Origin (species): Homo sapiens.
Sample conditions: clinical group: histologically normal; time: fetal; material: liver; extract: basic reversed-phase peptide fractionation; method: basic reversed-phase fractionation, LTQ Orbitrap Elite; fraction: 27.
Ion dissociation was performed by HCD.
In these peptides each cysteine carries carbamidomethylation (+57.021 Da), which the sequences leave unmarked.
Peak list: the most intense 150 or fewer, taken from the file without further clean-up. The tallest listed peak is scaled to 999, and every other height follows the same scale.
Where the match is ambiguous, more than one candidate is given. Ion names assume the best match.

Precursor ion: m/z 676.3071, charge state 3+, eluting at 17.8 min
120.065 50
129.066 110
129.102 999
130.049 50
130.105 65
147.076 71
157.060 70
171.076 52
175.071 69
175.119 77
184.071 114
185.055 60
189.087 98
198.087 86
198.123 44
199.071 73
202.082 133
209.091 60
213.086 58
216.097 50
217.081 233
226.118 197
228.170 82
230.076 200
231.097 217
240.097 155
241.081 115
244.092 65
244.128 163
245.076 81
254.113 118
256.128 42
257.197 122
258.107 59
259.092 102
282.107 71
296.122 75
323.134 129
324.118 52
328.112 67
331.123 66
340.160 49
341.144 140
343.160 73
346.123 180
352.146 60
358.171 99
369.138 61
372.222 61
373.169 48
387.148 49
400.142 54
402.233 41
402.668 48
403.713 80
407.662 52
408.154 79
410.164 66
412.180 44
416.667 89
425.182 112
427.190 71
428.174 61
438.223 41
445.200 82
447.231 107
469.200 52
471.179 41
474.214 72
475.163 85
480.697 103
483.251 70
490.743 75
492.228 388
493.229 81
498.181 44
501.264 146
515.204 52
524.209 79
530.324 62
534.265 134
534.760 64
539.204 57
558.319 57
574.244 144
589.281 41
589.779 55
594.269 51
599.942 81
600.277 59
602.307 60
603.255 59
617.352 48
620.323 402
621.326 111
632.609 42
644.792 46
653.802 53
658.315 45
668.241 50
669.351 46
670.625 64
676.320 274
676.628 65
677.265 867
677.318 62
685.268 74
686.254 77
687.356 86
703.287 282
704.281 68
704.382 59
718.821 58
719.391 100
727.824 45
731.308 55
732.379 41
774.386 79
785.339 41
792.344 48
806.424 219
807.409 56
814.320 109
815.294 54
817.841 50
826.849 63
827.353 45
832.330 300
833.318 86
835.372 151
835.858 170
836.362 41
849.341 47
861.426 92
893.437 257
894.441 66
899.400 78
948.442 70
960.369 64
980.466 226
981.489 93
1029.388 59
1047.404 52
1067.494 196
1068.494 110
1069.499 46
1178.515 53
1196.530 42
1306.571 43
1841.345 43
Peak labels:
120.065: y(1)
492.228: y(4)
620.323: y(5)
719.391: y(6)
806.424: y(7)
403.713: y(7) 2+
447.231: y(8) 2+
490.743: y(9) 2+
534.265: y(10) 2+
835.372: y(15) 2+
230.076: b(2)
358.171: b(3)
445.200: b(4)
574.244: b(5)
703.287: b(6)
352.146: b(6) 2+
832.330: b(7)
416.667: b(7) 2+
480.697: b(8) 2+
524.209: b(9) 2+
231.097: y(2)-H2O
346.123: y(3)-H2O
474.214: y(4)-H2O
602.307: y(5)-H2O
438.223: y(8)-H2O 2+
589.281: y(11)-H2O 2+
589.779: y(11)-NH3 2+
653.802: y(12)-H2O 2+
718.821: y(13)-NH3 2+
826.849: y(15)-NH3 2+
340.160: b(3)-H2O
341.144: b(3)-NH3
171.076: b(3)-NH3 2+
427.190: b(4)-H2O
428.174: b(4)-NH3
686.254: b(6)-NH3
814.320: b(7)-H2O
815.294: b(7)-NH3
407.662: b(7)-H2O 2+
408.154: b(7)-NH3 2+
515.204: b(9)-H2O 2+
202.082: a(2)
670.625: precursor-NH3 3+
147.076: internal-SS-CO
157.060: internal-SS-H2O
175.071: internal-SS
189.087: internal-SE-CO
198.087: internal-QS-H2O
199.071: internal-SE-H2O
216.097: internal-QS
217.081: internal-SE
228.170: internal-VK
240.097: internal-EQ-H2O
241.081: internal-EE-H2O
244.128: internal-DK
245.076: internal-DE
257.197: internal-KK
258.107: internal-EQ
259.092: internal-EE
369.138: internal-EEQ-H2O
372.222: internal-KKD
373.169: internal-KDE
387.148: internal-EEQ
402.233: internal-SSVK
475.163: internal-SEEE
501.264: internal-KKDE
493.229: y(4) isotope
621.326: y(5) isotope
827.353: y(15)-NH3 2+ isotope
Leading candidate: NDKSEEEQSSSSVKKDET
Confidence in the match: secure, 99%
Lower-ranked matches: none close
PTMs: none
Molecular formula: C79H131N23O39
Error: +1.0 ppm
Bond coverage: 14 of 17